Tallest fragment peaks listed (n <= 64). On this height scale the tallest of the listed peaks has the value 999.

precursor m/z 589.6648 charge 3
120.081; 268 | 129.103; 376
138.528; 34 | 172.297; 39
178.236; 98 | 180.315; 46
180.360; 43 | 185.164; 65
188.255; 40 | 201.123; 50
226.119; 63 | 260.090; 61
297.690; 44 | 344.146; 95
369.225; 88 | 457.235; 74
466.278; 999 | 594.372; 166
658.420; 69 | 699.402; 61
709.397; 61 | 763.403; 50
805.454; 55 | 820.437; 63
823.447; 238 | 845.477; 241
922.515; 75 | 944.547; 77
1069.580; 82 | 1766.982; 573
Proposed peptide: KLDDILFVNDKPPPR
Est. probability: 0.99
Competing matches: nothing close
PTMs: none; Theoretical neutral mass: 1765.9727 Da; Precursor error: -0.1 ppm; Bonds covered: 8 of 14; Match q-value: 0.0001; Source protein: Protein lethal(2)k10201-like (LOC113506530, A0A7E5WXD0); Protein's organism: Trichoplusia ni
Peak assignments: 120.081 imm. F, 297.690 y5^2+, 344.146 internal LDD, 369.225 y3, 466.278 y4, 594.372 y5, 709.397 y6, 763.403 y13^2+, 823.447 y7, 845.477 b7, 922.515 y8, 944.547 b8, 1069.580 y9, 1766.982 prec

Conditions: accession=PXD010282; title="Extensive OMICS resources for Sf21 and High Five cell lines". Organisms in this study: Spodoptera frugiperda and Trichoplusia ni. Conditions of this sample: strain: High Five; material: cells; extract: tryptic peptides, high pH reversed-phase prefractionated; method: MaxQuant Andromeda peak list, HCD FTMS. enzyme=trypsin. Note that fragments of known charge are reported as if singly charged.